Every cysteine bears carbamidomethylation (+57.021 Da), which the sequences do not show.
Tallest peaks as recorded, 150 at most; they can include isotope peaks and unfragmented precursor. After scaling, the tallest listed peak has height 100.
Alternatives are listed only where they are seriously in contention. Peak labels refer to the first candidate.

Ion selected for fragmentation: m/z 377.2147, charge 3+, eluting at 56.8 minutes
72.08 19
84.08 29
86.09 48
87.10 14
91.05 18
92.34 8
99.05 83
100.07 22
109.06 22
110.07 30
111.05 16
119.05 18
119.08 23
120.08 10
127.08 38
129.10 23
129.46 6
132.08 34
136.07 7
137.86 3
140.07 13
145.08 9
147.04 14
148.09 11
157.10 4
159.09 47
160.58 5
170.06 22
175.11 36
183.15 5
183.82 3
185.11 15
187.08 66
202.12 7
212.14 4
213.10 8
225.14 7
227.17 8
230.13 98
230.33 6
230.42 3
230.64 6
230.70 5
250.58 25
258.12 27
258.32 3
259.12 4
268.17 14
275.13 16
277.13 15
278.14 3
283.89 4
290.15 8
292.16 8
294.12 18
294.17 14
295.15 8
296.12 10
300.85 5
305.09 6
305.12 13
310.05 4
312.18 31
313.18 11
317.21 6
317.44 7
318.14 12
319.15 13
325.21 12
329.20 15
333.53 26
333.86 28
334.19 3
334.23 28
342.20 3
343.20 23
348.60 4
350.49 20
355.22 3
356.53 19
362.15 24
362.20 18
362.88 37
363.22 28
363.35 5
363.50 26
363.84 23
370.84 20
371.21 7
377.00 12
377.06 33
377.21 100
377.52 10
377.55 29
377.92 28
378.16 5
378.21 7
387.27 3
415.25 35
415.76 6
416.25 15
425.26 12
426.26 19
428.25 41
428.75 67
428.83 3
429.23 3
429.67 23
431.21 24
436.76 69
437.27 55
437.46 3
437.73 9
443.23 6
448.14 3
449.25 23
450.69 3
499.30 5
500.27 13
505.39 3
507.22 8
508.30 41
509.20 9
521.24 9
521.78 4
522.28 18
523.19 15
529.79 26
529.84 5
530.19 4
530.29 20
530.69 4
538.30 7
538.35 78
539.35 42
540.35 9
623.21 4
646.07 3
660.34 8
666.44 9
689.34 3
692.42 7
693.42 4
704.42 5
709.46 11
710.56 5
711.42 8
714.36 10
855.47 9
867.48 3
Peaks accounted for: y2 = 312.18; y3 = 425.26; y4 = 538.35; y5 = 709.46; y5 2+ = 355.22; y6 2+ = 436.76; y7 2+ = 529.79; b2 = 258.12; y2-NH3 = 295.15; y5-NH3 = 692.42; y6-NH3 = 855.47; y6-NH3 2+ = 428.25; a2 = 230.13; precursor-H2O 3+ = 371.21; precursor 3+ = 377.21; imm(L/I) = 86.09; imm(H) = 110.07; imm(Y) = 136.07; imm(W) = 159.09; b2 13C = 259.12; y2 13C = 313.18; precursor 3+ 13C = 377.55; y6 2+ 13C = 437.27; y7 2+ 13C = 530.29; y4 13C = 539.35; y4 13C2 = 540.35
Assignment: AWYK[Carbamyl]LIHR
How sure: uncertain, 45%
Runners-up: [Carbamyl]-AWYKLIHR (outside chance, 30%)
Neutral mass: 1128.622 Da

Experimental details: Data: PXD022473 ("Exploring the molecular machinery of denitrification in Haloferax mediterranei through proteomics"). The sample is from Haloferax mediterranei ATCC 33500. Recorded for this sample: strain: R-4 (ATCC 33500); material: membrane fraction (detergent micelles); genotype: wild type; treatment: anaerobic with 50 mM nitrate (denitrifying); time: 6 days anaerobic incubation; medium: 20% salt water with 0.5% yeast extract; extract: Triton X-100 solubilised membrane proteins; method: reversed-phase peptide LC, positive ESI QTOF, Auto MS/MS. Protease for the digest: trypsin. The peptide ions were fragmented by CID.